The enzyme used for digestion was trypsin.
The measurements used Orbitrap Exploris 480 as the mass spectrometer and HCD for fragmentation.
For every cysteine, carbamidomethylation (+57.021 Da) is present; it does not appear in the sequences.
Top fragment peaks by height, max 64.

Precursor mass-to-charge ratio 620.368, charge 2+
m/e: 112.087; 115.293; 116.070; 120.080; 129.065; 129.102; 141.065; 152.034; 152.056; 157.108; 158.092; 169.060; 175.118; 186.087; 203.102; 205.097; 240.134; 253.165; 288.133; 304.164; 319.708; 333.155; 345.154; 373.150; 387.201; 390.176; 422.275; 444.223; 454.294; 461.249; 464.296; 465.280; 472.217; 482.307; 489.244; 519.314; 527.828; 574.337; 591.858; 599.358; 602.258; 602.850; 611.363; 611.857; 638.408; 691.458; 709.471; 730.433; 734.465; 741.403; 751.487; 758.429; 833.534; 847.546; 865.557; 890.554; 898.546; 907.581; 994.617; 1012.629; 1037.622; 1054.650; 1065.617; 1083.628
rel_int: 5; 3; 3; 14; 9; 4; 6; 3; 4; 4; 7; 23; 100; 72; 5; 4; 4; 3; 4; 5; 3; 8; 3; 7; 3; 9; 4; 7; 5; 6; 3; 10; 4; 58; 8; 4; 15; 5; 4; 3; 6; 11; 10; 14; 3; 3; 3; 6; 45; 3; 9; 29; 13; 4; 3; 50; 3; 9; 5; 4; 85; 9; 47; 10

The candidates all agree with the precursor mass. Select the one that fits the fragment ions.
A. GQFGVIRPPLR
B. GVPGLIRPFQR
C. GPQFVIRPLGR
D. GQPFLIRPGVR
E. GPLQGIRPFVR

Pick A, GQFGVIRPPLR.

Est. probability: 0.99
Explained peaks:
* 175.118 = y1
* 1037.622 = y9-NH3
* 186.087 = b2
* 482.307 = y4
* 890.554 = y8-NH3
* 1065.617 = b10
* 734.465 = y6-NH3
* 758.429 = b7
* 169.060 = b2-NH3
* 527.828 = y9(2+)
* 120.080 = Imm-F
* 611.857 = precursor-NH3(2+)
* 833.534 = y7-NH3
* 465.280 = y4-NH3
* 611.363 = precursor-H2O(2+)
* 390.176 = b4
* 907.581 = y8
* 1054.650 = y9
* 751.487 = y6
* 489.244 = b5
* 333.155 = b3
* 373.150 = b4-NH3
* 158.092 = a2
* 461.249 = a5
* 730.433 = a7
* 112.087 = Imm-R-NH3
* 454.294 = y8(2+)
* 304.164 = int(FGV)
* 472.217 = b5-NH3
* 157.108 = y1-H2O
* 591.858 = y10(2+)
* 205.097 = int(FG)
* 519.314 = y9-NH3(2+)
* 464.296 = y4-H2O
* 638.408 = y5
* 741.403 = b7-NH3
* 319.708 = y5(2+)